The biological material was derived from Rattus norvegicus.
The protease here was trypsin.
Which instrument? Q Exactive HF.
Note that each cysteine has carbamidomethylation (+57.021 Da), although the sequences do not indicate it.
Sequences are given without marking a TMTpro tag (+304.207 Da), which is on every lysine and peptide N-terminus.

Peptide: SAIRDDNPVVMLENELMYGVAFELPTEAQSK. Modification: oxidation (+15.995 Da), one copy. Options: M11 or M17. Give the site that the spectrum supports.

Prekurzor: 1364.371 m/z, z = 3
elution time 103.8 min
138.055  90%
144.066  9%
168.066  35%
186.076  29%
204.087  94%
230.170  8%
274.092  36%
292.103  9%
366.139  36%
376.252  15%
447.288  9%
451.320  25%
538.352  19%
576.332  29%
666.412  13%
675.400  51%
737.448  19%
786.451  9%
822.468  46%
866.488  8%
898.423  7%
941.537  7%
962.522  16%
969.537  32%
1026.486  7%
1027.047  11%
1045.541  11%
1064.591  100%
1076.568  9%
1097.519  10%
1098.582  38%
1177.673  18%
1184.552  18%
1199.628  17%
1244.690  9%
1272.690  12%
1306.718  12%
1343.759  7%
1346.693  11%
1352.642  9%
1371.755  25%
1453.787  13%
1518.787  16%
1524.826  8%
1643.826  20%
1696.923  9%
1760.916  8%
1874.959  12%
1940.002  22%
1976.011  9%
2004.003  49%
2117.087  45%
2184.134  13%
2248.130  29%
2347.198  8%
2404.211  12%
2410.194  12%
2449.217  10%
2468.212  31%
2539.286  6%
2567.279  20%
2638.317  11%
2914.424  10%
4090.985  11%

The modification is placed on M11, which gives SAIRDDNPVVM(+15.99)LENELMYGVAFELPTEAQSK. Fits M11, not M17: b11 at 1518.787, b15 at 2004.003 and b16 at 2117.087.

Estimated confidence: 98%
Fragment matches:
mz,ion
451.320,y1
538.352,y2
666.412,y3
737.448,y4
866.488,y5
962.522,b6
1064.591,y7
1076.568,b7
1177.673,y8
1244.690,a9
1272.690,b9
1306.718,y9
1343.759,a10
1371.755,b10
1453.787,y10
1518.787,b11
1524.826,y11
1696.923,b13-CH4SO
1760.916,b13
1874.959,b14
1940.002,b15-CH4SO
1976.011,a15
2004.003,b15
2117.087,b16
2184.134,b17-CH4SO
2248.130,b17
2347.198,b18-CH4SO
2404.211,b19-CH4SO
2468.212,b19
2539.286,a20
2567.279,b20
2638.317,b21
2914.424,b23